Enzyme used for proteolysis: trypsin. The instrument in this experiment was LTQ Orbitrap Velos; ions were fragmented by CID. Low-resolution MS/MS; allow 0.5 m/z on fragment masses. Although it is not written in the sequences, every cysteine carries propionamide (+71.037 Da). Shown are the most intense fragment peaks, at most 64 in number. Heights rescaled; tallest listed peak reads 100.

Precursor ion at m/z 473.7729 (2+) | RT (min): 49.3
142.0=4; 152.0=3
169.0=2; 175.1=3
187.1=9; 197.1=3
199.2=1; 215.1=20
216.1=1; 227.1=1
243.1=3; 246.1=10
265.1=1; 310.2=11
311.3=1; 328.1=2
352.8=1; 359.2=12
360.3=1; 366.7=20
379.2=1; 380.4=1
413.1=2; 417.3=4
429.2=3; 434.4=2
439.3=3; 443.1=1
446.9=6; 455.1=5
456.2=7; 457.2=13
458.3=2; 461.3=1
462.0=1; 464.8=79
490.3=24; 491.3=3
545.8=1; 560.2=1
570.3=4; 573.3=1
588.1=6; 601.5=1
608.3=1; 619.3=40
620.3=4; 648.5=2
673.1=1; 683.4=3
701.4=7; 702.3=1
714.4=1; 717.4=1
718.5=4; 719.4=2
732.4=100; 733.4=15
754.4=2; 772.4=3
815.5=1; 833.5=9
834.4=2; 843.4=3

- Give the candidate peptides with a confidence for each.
  LTLEMLAR
Confidence: 0.99

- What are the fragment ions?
  175.1 y1
246.1 y2
359.2 y3
490.3 y4
619.3 y5
732.4 y6
366.7 y6(2+)
833.5 y7
417.3 y7(2+)
215.1 b2
457.2 b4
701.4 b6
772.4 b7
197.1 b2-18
310.2 b3-18
439.3 b4-18
570.3 b5-18
683.4 b6-18
187.1 a2
464.8 parent-18(2+)
360.3 y3 iso1
458.3 b4 iso1
491.3 y4 iso1
620.3 y5 iso1
702.3 b6 iso1
733.4 y6 iso1
834.4 y7 iso1

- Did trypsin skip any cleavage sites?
  Count: 0.